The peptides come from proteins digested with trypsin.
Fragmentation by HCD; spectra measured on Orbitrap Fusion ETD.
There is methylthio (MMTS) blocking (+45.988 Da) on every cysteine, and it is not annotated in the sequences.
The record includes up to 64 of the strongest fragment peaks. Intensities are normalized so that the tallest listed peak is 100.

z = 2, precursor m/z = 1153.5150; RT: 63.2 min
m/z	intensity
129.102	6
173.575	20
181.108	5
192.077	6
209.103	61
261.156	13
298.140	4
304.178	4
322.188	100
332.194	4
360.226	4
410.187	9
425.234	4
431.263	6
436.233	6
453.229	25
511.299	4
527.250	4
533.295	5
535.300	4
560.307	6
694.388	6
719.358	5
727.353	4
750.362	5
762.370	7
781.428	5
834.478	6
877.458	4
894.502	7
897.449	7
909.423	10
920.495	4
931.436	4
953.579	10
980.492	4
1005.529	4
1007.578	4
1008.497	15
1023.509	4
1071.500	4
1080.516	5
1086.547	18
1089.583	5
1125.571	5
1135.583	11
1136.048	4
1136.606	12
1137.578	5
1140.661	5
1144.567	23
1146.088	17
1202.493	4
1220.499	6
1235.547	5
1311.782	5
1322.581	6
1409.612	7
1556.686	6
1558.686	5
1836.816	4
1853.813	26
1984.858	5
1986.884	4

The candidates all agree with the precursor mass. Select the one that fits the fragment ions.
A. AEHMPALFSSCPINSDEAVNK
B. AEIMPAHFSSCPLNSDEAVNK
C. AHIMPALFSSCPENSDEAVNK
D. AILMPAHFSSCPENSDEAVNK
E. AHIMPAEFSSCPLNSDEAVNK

Best fit: E
b and y ions matched in the spectrum: 13 for A, 13 for B, 10 for C, 5 for D and 18 for E.

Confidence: secure
Peak annotations:
261.156 → y2
360.226 → y3
431.263 → y4
560.307 → y5
762.370 → y7
1086.547 → y10
1235.547 → y11
1322.581 → y12
1409.612 → y13
1556.686 → y14
1853.813 → y17
1984.858 → y18
209.103 → b2
322.188 → b3
453.229 → b4
750.362 → b7
1071.500 → b10
1220.499 → b11
129.102 → y1-H2O
304.178 → b3-H2O
527.250 → b10-H2O²⁺
1202.493 → b11-H2O
181.108 → a2
425.234 → a4
298.140 → int. PAE